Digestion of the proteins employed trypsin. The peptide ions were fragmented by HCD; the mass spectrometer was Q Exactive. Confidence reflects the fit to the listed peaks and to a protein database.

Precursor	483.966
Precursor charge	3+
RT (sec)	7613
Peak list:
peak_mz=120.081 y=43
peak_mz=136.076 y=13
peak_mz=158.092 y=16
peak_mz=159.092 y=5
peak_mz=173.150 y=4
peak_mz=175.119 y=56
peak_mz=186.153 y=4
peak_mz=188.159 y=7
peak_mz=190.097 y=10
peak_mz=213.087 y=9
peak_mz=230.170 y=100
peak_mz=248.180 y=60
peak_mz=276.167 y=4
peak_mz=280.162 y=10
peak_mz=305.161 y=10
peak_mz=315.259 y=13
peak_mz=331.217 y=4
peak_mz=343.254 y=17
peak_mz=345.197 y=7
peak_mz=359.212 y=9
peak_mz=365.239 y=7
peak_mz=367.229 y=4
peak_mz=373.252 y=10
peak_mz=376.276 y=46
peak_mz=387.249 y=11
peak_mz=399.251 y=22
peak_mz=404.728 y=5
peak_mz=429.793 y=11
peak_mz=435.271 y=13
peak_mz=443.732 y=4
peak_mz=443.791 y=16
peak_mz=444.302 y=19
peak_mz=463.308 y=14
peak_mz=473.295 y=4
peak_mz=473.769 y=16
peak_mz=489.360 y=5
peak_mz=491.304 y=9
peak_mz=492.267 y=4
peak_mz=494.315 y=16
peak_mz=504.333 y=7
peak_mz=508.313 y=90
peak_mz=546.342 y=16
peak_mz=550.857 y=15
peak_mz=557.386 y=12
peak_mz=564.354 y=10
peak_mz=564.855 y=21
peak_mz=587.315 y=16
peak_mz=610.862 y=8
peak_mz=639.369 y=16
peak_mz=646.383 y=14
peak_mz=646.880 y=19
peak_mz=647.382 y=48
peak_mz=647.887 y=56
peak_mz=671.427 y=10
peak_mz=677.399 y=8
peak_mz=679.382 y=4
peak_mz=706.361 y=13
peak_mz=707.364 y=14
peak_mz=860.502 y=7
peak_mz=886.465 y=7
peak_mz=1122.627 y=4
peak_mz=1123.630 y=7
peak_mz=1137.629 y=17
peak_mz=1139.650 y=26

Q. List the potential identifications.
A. [TMT6plex]-EGK[TMT6plex]IEIFR - 98%

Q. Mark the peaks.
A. 120.081: F immonium; 158.092: y1-NH3; 175.119: y1; 230.170: intact tag; 305.161: y2-NH3; 331.217: a1; 359.212: b1; 387.249: b3^2+; 435.271: y3; 443.791: b4^2+; 508.313: b5^2+; 546.342: y7^2+; 564.855: b6^2+; 677.399: y5

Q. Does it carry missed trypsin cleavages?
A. 1 skipped, after K3.

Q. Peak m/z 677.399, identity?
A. m/z 677.399 = y5; the last 5 residues (IEIFR), charge 1+.

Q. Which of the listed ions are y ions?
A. y1, y3, y5 and y7.

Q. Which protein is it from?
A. Transient receptor potential cation channel subfamily V member 2 (TRPV2, Q9Y5S1), residues 304 to 311.